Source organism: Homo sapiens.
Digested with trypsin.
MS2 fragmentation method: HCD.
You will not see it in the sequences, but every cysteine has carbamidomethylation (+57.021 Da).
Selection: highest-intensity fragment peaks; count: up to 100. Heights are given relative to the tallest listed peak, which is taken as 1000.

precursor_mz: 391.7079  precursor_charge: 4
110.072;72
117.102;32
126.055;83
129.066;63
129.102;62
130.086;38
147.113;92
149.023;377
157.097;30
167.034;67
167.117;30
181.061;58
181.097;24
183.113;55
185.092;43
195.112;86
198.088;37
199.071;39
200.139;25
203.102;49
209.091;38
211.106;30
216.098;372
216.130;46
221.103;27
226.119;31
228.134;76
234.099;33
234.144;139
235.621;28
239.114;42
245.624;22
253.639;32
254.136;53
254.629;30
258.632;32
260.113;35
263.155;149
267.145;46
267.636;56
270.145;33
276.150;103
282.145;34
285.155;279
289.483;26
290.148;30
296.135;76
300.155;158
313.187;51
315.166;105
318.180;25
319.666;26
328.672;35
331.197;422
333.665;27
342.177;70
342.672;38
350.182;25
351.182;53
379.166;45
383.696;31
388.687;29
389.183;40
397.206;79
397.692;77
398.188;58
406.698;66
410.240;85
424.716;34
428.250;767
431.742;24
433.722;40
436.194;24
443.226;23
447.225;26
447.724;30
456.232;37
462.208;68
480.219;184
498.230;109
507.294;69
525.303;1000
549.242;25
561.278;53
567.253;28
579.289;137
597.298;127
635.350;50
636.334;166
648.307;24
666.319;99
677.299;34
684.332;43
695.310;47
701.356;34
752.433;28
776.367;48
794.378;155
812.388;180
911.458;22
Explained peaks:
  525.303 y5
  428.250 y4
  331.197 y3
  216.098 internal-SQ
  480.219 b5-H2O
  812.388 b8
  636.334 y6-NH3
  794.378 b8-H2O
  263.155 y5(2+)
  234.144 y2
  579.289 b6-H2O
  597.298 b6
  498.230 b5
  315.166 internal-VSQ
  666.319 b7-H2O
  147.113 y1
  195.112 internal-PP
  410.240 y4-H2O
  397.692 b8-H2O(2+)
  228.134 internal-QV
  296.135 b3
  110.072 imm. H
  507.294 y5-H2O
  406.698 b8(2+)
  129.102 y1-H2O
  398.188 b8-NH3(2+)
  313.187 y3-H2O
  635.350 y6-H2O
  203.102 internal-TT
  185.092 internal-PS
  684.332 b7
  239.114 internal-TH
  130.086 y1-NH3
  342.672 b7(2+)
  198.088 internal-SQ-H2O
  456.232 b9(2+)
  282.145 internal-PPS
  226.119 internal-QP
  447.724 b9-NH3(2+)
  290.148 b6-H2O(2+)
  157.097 y3-H2O(2+)
  167.117 internal-PP-CO
  752.433 y7
  221.103 internal-TH-H2O
  333.665 b7-H2O(2+)
  447.225 b9-H2O(2+)
  318.180 y6-H2O(2+)
  200.139 internal-QV-CO
  431.742 y8-H2O(2+)
  443.226 internal-SQVQ
  911.458 b9
ID: GTHTTVSQVQPPPSK 99%
Monoisotopic mass: 1562.8053 Da
Mass error: -1.8 ppm
Explained intensity: 68%
Cleavages seen: 11 of 14
Protein: NCK-interacting protein with SH3 domain (NCKIPSD, Q9NZQ3)
Protein positions: 250-264
Measured neutral mass: 1562.802 Da